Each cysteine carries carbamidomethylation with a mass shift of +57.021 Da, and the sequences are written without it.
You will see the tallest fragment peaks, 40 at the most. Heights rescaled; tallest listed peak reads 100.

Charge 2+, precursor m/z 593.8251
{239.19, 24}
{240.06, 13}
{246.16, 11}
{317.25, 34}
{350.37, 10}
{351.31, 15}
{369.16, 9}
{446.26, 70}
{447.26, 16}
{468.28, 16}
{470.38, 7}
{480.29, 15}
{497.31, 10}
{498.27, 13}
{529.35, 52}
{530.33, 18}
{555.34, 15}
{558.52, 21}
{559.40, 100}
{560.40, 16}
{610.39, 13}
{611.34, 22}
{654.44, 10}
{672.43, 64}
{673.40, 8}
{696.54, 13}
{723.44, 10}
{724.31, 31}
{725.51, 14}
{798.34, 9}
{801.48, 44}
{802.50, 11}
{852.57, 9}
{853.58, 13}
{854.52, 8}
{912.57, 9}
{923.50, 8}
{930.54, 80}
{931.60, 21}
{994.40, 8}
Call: QKEEIIQ[Deamidated]AAR, very strong, 99%
Modifications: deamidation on Q7
Molecular formula: C50H87N15O18
Monoisotopic mass: 1185.6354 Da
Share of listed intensity explained: 68%
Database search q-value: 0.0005
Source protein: ATP synthase subunit b (atpF, P37814)
Measured neutral mass: 1185.636 Da
Residues the ladder does not order: Q1-K2, A9-R10
Annotation:
{239.19, 24} [b(2)-H2O]
{240.06, 13} [none]
{246.16, 11} [y(2)]
{317.25, 34} [y(3)]
{350.37, 10} [none]
{351.31, 15} [none]
{369.16, 9} [b(3)-NH3]
{446.26, 70} [y(4)]
{447.26, 16} [y(4) 13C]
{468.28, 16} [none]
{470.38, 7} [none]
{480.29, 15} [none]
{497.31, 10} [b(4)-H2O]
{498.27, 13} [b(4)-NH3]
{529.35, 52} [none]
{530.33, 18} [none]
{555.34, 15} [none]
{558.52, 21} [none]
{559.40, 100} [y(5)]
{560.40, 16} [y(5) 13C]
{610.39, 13} [b(5)-H2O]
{611.34, 22} [b(5)-NH3]
{654.44, 10} [y(6)-H2O]
{672.43, 64} [y(6)]
{673.40, 8} [y(6) 13C]
{696.54, 13} [none]
{723.44, 10} [b(6)-H2O]
{724.31, 31} [none]
{725.51, 14} [none]
{798.34, 9} [none]
{801.48, 44} [y(7)]
{802.50, 11} [y(7) 13C]
{852.57, 9} [b(7)-H2O]
{853.58, 13} [none]
{854.52, 8} [none]
{912.57, 9} [none]
{923.50, 8} [b(8)-H2O]
{930.54, 80} [y(8)]
{931.60, 21} [y(8) 13C]
{994.40, 8} [none]

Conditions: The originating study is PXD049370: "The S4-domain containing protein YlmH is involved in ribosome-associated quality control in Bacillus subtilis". This sample is of Bacillus subtilis subsp. subtilis str. 168 origin. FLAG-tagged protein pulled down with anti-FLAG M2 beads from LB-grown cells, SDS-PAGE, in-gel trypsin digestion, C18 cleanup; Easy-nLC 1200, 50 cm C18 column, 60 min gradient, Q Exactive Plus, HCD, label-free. Recorded for this sample: strain: 168; material: cells; medium: LB; extract: anti-FLAG affinity pull-down, in-gel tryptic digest. The digesting enzyme was trypsin. Measurements were performed with Q Exactive Plus as the instrument. MS2 resolution: low (0.5 m/z tolerance).